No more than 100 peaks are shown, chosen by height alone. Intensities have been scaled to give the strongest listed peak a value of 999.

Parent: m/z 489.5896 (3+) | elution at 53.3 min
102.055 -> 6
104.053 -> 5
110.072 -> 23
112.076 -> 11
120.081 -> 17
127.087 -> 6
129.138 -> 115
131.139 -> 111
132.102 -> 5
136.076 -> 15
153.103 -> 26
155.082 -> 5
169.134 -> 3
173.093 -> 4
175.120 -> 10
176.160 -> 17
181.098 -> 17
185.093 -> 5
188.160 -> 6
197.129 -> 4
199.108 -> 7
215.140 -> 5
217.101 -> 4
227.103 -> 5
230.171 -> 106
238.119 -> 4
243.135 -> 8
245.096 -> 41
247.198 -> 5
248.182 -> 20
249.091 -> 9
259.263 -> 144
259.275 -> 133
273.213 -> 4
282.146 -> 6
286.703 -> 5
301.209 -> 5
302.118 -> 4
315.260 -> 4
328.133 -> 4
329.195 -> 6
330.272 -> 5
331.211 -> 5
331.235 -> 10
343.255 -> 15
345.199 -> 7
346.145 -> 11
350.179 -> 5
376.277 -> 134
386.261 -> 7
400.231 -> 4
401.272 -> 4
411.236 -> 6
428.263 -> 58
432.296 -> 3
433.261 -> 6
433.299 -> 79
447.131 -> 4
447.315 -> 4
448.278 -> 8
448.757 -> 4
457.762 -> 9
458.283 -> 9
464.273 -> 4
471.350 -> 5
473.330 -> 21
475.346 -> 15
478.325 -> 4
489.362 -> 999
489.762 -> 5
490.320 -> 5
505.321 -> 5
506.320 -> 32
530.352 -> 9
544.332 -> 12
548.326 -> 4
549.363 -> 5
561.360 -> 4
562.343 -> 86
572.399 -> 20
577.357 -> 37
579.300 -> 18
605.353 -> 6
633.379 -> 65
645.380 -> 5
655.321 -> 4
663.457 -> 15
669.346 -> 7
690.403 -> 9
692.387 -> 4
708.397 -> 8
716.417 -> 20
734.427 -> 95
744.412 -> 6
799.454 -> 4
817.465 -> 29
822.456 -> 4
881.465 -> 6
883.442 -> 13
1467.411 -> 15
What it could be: {"[TMT6plex]-LYAMTDDPGVR": "fairly high"}
Calculated monoisotopic mass: 1465.7438 Da | Error: +2.2 ppm | Bond coverage: 7 of 10 | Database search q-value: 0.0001 | Protein match: Uncharacterized protein YjqC (yjqC, O34423) | Precursor neutral mass: 1465.747 Da
Peak assignments: 104.053 immonium M, 129.138 tag reporter, 131.139 tag reporter, 136.076 immonium Y, 175.120 y1, 230.171 whole tag, 315.260 a1, 331.211 y3, 343.255 b1, 411.236 y4-NH3, 428.263 y4, 478.325 a2, 506.320 b2, 549.363 a3, 577.357 b3, 708.397 b4

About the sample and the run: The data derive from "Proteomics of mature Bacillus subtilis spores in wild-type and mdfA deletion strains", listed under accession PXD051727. In terms of species, the sample is from Bacillus subtilis PY79. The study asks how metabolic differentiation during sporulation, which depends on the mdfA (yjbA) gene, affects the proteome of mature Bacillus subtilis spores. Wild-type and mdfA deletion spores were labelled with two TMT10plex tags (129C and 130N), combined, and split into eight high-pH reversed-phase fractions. Recorded for this sample: strain: PY79; material: mature spores; extract: high pH reversed-phase peptide fraction; fraction: 3. The proteins underwent trypsin digestion. Recorded on Orbitrap Fusion.